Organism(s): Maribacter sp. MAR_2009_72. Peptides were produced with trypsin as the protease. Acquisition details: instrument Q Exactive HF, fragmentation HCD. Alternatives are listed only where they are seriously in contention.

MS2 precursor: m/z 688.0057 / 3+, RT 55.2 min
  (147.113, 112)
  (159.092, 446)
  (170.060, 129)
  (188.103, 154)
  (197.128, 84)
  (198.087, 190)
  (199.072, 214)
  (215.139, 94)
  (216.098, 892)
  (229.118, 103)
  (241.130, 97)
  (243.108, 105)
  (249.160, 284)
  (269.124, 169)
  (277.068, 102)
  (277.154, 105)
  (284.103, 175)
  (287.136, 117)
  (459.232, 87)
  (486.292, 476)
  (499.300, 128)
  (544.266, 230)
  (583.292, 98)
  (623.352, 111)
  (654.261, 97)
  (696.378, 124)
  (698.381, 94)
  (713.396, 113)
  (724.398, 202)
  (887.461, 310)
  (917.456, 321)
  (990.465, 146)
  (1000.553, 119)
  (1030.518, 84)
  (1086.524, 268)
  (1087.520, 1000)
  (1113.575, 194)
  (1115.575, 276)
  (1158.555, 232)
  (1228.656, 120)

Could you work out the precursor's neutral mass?
The calculation (m/z − 1.00728) × 3 returns 2060.995 Da.

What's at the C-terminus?
Lysine, i.e. K.

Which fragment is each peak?
147.113 (y1); 486.292 (y4); 623.352 (y5); 724.398 (y6); 887.461 (y7); 1000.553 (y8); 1115.575 (y9); 1228.656 (y10); 284.103 (b2-NH3); 654.261 (b5-NH3); 159.092 (Imm-W)

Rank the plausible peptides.
WNNQQYLDIYTHPLEK, 0.99